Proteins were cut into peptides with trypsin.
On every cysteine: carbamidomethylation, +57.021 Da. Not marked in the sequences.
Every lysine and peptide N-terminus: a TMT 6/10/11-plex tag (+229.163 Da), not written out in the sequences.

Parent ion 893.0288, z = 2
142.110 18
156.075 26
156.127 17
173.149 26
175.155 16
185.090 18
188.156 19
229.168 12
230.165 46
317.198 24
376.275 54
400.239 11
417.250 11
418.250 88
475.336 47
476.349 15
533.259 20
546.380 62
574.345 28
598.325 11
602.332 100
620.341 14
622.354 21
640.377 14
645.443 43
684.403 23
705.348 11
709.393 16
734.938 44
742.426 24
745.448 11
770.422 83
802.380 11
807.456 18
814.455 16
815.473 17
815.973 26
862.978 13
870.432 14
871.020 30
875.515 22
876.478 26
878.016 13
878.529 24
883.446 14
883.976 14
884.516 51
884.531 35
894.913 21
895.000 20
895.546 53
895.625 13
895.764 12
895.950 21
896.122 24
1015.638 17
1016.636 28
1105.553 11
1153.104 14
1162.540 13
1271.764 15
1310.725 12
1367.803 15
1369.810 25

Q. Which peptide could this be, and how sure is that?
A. STPSPAPSSVVAVK, 99%

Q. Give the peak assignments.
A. 602.33: b4 | 418.25: b2 | 770.42: b6 | 546.38: y3 | 376.28: y1 | 884.52: precursor-17^2+ | 475.34: y2 | 734.94: y13^2+ | 645.44: y4 | 742.43: a6 | 317.20: b1 | 684.40: y12^2+ | 185.09: internal PS | 1015.64: y8 | 1367.80: y12 | 1310.73: b12 | 400.24: b2-18

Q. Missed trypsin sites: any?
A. No.